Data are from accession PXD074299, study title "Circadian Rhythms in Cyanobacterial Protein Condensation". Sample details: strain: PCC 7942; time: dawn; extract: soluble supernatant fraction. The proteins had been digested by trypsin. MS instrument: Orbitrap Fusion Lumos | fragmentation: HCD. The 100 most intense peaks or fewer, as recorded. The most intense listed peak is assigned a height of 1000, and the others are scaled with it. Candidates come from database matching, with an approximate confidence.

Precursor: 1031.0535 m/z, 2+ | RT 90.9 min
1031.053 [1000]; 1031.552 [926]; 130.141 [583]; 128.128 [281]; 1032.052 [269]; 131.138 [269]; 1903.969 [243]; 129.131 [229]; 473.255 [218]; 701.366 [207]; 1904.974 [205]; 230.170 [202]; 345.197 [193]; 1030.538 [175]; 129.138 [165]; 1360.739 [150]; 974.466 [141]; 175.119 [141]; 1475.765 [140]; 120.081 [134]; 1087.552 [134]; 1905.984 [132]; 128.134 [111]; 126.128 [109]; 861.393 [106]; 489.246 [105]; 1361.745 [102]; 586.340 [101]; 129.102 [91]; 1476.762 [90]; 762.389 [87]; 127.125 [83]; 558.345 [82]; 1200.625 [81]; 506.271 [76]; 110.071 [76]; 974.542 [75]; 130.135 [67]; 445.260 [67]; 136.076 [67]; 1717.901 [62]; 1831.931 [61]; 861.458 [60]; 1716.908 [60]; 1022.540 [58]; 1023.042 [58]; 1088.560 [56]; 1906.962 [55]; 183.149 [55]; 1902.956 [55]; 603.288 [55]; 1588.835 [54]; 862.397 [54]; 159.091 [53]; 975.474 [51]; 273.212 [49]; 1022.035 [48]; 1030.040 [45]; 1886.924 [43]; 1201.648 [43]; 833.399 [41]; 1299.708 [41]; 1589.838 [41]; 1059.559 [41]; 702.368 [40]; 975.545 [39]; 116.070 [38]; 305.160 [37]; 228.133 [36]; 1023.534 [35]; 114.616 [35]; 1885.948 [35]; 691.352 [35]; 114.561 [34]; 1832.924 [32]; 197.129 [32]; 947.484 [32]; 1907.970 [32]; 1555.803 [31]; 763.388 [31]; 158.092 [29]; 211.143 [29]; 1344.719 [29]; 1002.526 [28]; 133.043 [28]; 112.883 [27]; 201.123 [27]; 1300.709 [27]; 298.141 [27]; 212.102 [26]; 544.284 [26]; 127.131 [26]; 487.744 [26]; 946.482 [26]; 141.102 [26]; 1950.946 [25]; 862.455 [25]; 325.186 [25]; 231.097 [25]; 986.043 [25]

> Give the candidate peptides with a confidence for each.
[+229.1629]-DQIDC[+57.0215]LILVAANPSFR, confident

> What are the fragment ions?
120.081 imm F, 126.128 reporter, 127.125 reporter, 127.131 reporter, 128.128 reporter, 128.134 reporter, 129.131 reporter, 129.138 reporter, 130.135 reporter, 130.141 reporter, 131.138 reporter, 133.043 imm C(cam), 158.092 y1-NH3, 175.119 y1, 212.102 NP internal, 230.170 cleaved tag, 305.160 y2-NH3, 345.197 b1, 445.260 a2, 473.255 b2, 489.246 y4-NH3, 506.271 y4, 558.345 a3, 586.340 b3, 603.288 y5-NH3, 691.352 y6, 701.366 b4, 702.368 b4 isotope, 762.389 y7, 763.388 y7 isotope, 833.399 a5, 861.393 b5, 861.458 y8, 862.397 b5 isotope, 862.455 y8 isotope, 974.542 y9, 975.545 y9 isotope, 1031.053 prec^2, 1031.552 prec^2 isotope, 1032.052 prec^2 2nd isotope, 1059.559 a7, 1087.552 b7, 1088.560 b7 isotope, 1299.708 b9, 1300.709 b9 isotope, 1360.739 y12, 1361.745 y12 isotope, 1475.765 y13, 1476.762 y13 isotope, 1588.835 y14, 1589.838 y14 isotope, 1716.908 y15, 1717.901 y15 isotope

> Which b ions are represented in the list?
b1, b2, b3, b4, b5, b7 and b9.

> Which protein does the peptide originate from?
Circadian clock oscillator protein KaiA (kaiA, Q79PF6), residues 49 to 64; number of other genes with the same peptide: 1.

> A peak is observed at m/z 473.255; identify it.
Peak m/z 473.255 -> b2: the first 2 residues (DQ), charge 1+.